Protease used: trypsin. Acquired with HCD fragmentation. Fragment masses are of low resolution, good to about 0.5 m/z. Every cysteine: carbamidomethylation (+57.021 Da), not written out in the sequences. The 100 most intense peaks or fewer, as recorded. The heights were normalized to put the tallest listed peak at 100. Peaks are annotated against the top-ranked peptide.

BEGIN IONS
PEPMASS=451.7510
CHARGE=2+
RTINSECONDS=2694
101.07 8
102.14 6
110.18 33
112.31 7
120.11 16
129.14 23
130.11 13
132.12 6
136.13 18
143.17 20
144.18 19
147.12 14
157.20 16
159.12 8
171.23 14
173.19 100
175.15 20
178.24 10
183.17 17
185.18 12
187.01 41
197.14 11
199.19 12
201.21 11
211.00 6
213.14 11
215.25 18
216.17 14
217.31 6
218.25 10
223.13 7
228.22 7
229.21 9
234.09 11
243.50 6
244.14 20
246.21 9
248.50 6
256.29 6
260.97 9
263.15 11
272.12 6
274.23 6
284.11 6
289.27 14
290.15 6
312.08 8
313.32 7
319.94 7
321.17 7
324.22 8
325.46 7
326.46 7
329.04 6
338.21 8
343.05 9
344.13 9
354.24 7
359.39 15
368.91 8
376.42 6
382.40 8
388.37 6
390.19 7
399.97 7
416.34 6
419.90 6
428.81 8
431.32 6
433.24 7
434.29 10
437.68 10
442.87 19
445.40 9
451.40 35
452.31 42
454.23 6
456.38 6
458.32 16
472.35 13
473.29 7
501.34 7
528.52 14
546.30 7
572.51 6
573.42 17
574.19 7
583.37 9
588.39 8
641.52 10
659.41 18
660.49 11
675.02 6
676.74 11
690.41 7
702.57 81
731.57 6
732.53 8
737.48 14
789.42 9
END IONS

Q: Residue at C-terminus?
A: Arginine, symbol R.

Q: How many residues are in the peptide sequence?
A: 8 residues in total.

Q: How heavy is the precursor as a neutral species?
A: 901.487 Da, found by subtracting 1.00728 from the m/z and multiplying the difference by 2.

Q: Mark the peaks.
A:
175.15	y1 +R
246.21	y2 +A
359.39	y3 +L
458.32	y4 +V
573.42	y5 +D
702.57	y6 +E
201.21	b2 +TV
445.40	b4 +ED
157.20	y1-H2O
228.22	y2-H2O
229.21	y2-NH3
183.17	b2-H2O
173.19	a2
442.87	parent-H2O++

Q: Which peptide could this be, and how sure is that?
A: TVEDVLAR - confident, 99%

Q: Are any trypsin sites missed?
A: No, none.

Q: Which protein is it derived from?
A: Glycerol-3-phosphate dehydrogenase (DR_1019, Q9RVK8), residues 465 to 472.